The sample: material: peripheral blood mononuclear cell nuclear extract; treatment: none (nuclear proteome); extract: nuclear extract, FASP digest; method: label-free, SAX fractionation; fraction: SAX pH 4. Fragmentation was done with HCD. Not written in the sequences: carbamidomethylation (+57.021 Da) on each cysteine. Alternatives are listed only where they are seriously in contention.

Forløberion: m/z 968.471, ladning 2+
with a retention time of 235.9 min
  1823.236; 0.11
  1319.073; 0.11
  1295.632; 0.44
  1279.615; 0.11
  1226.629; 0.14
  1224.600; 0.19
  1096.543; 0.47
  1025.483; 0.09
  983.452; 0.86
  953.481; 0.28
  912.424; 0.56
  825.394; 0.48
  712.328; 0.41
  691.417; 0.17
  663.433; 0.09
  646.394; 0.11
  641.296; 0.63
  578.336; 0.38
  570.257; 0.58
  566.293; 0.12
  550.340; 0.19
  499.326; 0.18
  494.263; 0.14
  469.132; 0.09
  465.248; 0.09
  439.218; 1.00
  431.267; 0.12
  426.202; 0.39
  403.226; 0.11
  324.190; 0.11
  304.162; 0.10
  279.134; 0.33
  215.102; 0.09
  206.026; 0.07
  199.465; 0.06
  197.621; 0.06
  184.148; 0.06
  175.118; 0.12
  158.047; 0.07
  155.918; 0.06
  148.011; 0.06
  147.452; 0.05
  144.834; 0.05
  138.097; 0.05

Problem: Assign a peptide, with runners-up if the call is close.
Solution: [Gln->pyro-Glu]-QLVDMAAQIASGMAYVER - 99%

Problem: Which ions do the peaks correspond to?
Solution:
| m/z | ion |
|---|---|
| 175.118 | y1 |
| 215.102 | int VD |
| 304.162 | y2 |
| 324.190 | b3 |
| 403.226 | y3 |
| 439.218 | b4 |
| 566.293 | y4 |
| 570.257 | b5 |
| 641.296 | b6 |
| 712.328 | b7 |
| 825.394 | y7 |
| 912.424 | y8 |
| 953.481 | b9 |
| 983.452 | y9 |
| 1096.543 | y10 |
| 1224.600 | y11 |
| 1295.632 | y12 |